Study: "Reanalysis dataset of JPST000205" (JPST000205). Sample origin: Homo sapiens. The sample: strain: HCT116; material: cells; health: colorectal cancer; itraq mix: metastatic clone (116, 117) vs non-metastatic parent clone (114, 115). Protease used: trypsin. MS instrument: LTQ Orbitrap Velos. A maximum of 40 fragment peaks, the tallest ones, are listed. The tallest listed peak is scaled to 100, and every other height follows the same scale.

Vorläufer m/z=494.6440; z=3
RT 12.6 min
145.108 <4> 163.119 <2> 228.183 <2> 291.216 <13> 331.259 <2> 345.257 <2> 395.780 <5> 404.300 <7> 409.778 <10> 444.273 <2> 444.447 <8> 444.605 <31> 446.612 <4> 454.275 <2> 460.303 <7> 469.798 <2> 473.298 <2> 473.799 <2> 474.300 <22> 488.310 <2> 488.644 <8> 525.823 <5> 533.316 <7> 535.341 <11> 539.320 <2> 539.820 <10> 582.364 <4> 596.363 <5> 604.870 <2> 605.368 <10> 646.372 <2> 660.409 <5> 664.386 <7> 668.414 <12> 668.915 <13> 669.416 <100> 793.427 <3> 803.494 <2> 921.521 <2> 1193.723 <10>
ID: [iTRAQ4plex]-K[iTRAQ4plex]K[iTRAQ4plex]EEMLK[iTRAQ4plex]
Match probability: 98%
Alternative assignments: none found
Molecular formula: C55[13C]12H120N14[15N]4O16S; Monoisotopic mass: 1480.9134 Da; Precursor mass error: -2.2 ppm; Bond coverage: 6 of 6; Source protein: Protein DEK (DEK, P35659); Taxon: Homo sapiens; Observed mass: 1480.910 Da; Order not fixed by the main ion series: none
Annotated peaks: 291.22: y1 | 345.26: b2²⁺ | 404.30: y2 | 409.78: b3²⁺ | 474.30: b4²⁺ | 488.64: precursor-H2O³⁺ | 533.32: y6²⁺ | 535.34: y3 | 539.82: b5²⁺ | 596.36: b6²⁺ | 646.37: y4-H2O | 664.39: y4 | 793.43: y5